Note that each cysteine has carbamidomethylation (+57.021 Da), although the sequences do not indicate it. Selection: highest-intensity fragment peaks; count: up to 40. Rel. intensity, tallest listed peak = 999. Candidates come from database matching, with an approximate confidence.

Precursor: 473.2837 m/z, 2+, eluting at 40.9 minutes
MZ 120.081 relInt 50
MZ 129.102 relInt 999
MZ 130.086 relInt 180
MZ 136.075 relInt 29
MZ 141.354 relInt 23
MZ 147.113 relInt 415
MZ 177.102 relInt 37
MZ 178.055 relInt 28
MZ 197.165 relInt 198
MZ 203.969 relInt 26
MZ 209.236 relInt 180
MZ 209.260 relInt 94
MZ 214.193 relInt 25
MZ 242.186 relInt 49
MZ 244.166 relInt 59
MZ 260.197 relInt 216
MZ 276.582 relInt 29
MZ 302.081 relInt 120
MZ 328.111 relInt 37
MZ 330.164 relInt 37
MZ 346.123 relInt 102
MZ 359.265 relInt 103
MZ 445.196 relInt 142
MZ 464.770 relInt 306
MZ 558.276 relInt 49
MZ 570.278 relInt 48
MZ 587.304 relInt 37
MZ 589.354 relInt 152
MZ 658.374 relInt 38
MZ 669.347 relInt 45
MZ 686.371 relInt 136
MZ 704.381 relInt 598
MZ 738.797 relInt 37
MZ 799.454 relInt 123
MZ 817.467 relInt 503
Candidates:
- KIDTEVLK [high]
Modifications: none
Calculated monoisotopic mass: 944.5542 Da
Error: -1.5 ppm
Explained intensity: 82%
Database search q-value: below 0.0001
From protein: UDP-N-acetylmuramoyl-L-alanyl-D-glutamate--2,6-diaminopimelate ligase (murE, A0A3S6QQ19)
Protein positions: 142-149
Measured neutral mass: 944.553 Da
Residues whose order the peaks leave open: T4-E5
Annotation: y1+ 147.113, y2+ 260.197, y3+ 359.265, y5+ 589.354, y6+ 704.381, y7+ 817.467, b2+ 242.186, b5+ 587.304, b6+ 686.371, b7+ 799.454, y1-H2O+ 129.102, y1-NH3+ 130.086, b5-NH3+ 570.278, b6-NH3+ 669.347, a2+ 214.193, a6+ 658.374, prec-NH3++ 464.770, internal DTE-H2O 328.111, internal IDT 330.164, internal DTE 346.123, internal DTEV 445.196

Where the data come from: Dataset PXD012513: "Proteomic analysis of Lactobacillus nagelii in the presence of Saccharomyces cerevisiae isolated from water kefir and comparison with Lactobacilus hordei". Conditions of this sample: organism: Liquorilactobacillus hordei; strain: TMW 1.1822; material: whole culture cells; treatment: none (single culture); time: 10 hour; medium: water kefir medium. Protease for the digest: trypsin. Acquired on Q Exactive HF with HCD.